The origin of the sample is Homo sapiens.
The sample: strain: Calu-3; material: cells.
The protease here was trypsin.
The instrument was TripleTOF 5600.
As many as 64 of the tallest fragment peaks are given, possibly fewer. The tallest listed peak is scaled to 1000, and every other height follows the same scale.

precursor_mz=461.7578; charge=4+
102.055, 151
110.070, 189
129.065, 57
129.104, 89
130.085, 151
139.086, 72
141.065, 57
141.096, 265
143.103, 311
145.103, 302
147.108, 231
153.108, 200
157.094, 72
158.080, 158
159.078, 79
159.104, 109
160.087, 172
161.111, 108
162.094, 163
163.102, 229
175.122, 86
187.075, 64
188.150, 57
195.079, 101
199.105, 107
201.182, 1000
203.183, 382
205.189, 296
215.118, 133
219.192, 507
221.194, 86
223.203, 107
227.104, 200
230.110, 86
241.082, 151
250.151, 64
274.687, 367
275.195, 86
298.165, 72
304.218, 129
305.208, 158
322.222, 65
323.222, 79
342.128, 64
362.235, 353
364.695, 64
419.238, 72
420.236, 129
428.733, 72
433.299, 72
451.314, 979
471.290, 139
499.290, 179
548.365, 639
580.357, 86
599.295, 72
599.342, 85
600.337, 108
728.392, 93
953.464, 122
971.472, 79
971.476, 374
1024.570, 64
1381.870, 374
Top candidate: [iTRAQ8plex]-GHTQQDPEVPK[iTRAQ8plex] 99%
Molecular formula: C66[13C]14H130N22[15N]2O25 | Calculated monoisotopic mass: 1843.0049 Da | Matched intensity: 34% | Bond coverage: 9 of 10 | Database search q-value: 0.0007 | Organism: Homo sapiens
Ion assignments:
102.055, 151 (Imm-E)
110.070, 189 (Imm-H)
129.065, 57 (n/a)
129.104, 89 (n/a)
130.085, 151 (n/a)
139.086, 72 (n/a)
141.065, 57 (n/a)
141.096, 265 (n/a)
143.103, 311 (n/a)
145.103, 302 (n/a)
147.108, 231 (n/a)
153.108, 200 (n/a)
157.094, 72 (n/a)
158.080, 158 (n/a)
159.078, 79 (n/a)
159.104, 109 (n/a)
160.087, 172 (n/a)
161.111, 108 (n/a)
162.094, 163 (n/a)
163.102, 229 (n/a)
175.122, 86 (n/a)
187.075, 64 (n/a)
188.150, 57 (n/a)
195.079, 101 (n/a)
199.105, 107 (n/a)
201.182, 1000 (n/a)
203.183, 382 (n/a)
205.189, 296 (n/a)
215.118, 133 (n/a)
219.192, 507 (n/a)
221.194, 86 (n/a)
223.203, 107 (n/a)
227.104, 200 (n/a)
230.110, 86 (n/a)
241.082, 151 (n/a)
250.151, 64 (b2^2+)
274.687, 367 (y2^2+)
275.195, 86 (n/a)
298.165, 72 (n/a)
304.218, 129 (n/a)
305.208, 158 (n/a)
322.222, 65 (n/a)
323.222, 79 (n/a)
342.128, 64 (internal-DPE)
362.235, 353 (b1)
364.695, 64 (b4^2+)
419.238, 72 (n/a)
420.236, 129 (n/a)
428.733, 72 (b5^2+)
433.299, 72 (n/a)
451.314, 979 (y1)
471.290, 139 (a2)
499.290, 179 (b2)
548.365, 639 (y2)
580.357, 86 (n/a)
599.295, 72 (b8^2+)
599.342, 85 (n/a)
600.337, 108 (b3)
728.392, 93 (b4)
953.464, 122 (b6-H2O)
971.472, 79 (n/a)
971.476, 374 (b6)
1024.570, 64 (n/a)
1381.870, 374 (n/a)